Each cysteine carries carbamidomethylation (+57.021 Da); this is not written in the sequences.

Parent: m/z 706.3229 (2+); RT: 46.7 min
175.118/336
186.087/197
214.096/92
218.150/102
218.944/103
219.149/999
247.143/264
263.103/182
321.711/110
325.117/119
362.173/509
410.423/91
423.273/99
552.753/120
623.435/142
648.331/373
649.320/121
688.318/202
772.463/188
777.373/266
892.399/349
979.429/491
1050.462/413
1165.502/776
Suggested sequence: VFDASDEGATSNAK [99%]
PTMs: none | Error: +3.5 ppm | Bond coverage: 7 of 13 | From protein: Porin (aq_1862, O67714) | Location: 191-204 | Organism: Aquifex aeolicus | Observed mass: 1410.631 Da | Peptide ends: one end was not made by the enzyme | Residues whose order the peaks leave open: V1-F2, G8-N12, A13-K14
Ions assigned:
175.118/336 <?>
186.087/197 <internal-NA>
214.096/92 <?>
218.150/102 <y2>
218.944/103 <?>
219.149/999 <a2>
247.143/264 <b2>
263.103/182 <internal-FD>
321.711/110 <?>
325.117/119 <?>
362.173/509 <b3>
410.423/91 <?>
423.273/99 <?>
552.753/120 <?>
623.435/142 <?>
648.331/373 <y7>
649.320/121 <?>
688.318/202 <?>
772.463/188 <?>
777.373/266 <y8>
892.399/349 <y9>
979.429/491 <y10>
1050.462/413 <y11>
1165.502/776 <y12>

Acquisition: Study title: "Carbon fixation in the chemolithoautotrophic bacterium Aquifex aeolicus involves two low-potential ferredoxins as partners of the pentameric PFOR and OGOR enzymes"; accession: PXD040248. Organism: Aquifex aeolicus. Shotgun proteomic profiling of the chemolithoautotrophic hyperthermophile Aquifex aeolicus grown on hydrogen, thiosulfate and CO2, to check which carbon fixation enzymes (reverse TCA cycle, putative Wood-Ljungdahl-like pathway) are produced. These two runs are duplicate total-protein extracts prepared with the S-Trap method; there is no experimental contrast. Conditions of this sample: strain: VF5; material: cells; medium: SME mineral medium with thiosulfate under H2/CO2; time: late exponential phase; extract: total protein extract (5% SDS), S-Trap digestion. Digestion of the proteins employed trypsin. Fragmentation by HCD; spectra measured on Q Exactive.